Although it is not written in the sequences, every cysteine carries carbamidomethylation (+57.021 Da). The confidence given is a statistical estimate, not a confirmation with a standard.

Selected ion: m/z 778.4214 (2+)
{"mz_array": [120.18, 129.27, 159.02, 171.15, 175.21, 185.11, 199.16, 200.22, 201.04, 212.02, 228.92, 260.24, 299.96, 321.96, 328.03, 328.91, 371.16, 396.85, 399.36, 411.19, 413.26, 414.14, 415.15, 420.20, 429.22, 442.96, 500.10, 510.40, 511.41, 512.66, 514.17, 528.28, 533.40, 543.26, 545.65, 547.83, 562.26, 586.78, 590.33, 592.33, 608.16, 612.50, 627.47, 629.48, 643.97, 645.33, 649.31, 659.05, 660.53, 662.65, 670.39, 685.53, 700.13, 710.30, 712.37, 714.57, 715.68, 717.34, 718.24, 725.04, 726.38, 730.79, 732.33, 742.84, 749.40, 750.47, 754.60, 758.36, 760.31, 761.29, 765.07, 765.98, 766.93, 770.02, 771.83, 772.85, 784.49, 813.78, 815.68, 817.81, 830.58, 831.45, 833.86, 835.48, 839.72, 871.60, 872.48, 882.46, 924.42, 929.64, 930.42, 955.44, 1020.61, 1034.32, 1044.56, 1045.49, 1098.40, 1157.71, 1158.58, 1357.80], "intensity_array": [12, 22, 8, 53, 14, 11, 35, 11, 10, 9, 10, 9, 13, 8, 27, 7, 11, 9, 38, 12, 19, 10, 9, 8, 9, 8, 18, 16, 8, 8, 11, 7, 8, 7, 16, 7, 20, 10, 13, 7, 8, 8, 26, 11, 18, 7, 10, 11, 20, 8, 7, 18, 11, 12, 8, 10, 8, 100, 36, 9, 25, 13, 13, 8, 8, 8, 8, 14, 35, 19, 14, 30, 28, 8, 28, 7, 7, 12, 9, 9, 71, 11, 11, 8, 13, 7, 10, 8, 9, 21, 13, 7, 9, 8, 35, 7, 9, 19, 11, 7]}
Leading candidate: VVEALDVIGDEIQR - confident, 99%
Mods: none | Theoretical neutral mass: 1554.8253 Da | Mass error: +1.9 ppm | Matched intensity: 38% | Cleavages seen: 9 of 13 | Neutral mass: 1554.828 Da | Order taken from the database: E3-A4, E11-Q13
Fragment annotation: 175.21 = y1; 545.65 = y4; 660.53 = y5; 717.34 = y6; 830.58 = y7; 929.64 = y8; 1044.56 = y9; 1157.71 = y10; 1357.80 = y12; 199.16 = b2; 399.36 = b4; 627.47 = b6; 726.38 = b7; 839.72 = b8; 528.28 = y4-NH3; 171.15 = a2; 718.24 = y6 iso1; 831.45 = y7 iso1; 1045.49 = y9 iso1; 1158.58 = y10 iso1

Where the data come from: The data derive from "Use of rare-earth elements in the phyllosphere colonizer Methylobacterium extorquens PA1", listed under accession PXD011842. The sample comes from Methylorubrum extorquens PA1. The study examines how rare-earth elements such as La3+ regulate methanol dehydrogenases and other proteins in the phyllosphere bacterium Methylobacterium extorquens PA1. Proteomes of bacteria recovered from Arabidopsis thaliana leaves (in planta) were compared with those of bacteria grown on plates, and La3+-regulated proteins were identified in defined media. The proteins underwent trypsin digestion. Spectra from Orbitrap Fusion, fragmentation method HCD. Fragment tolerance: 0.5 m/z.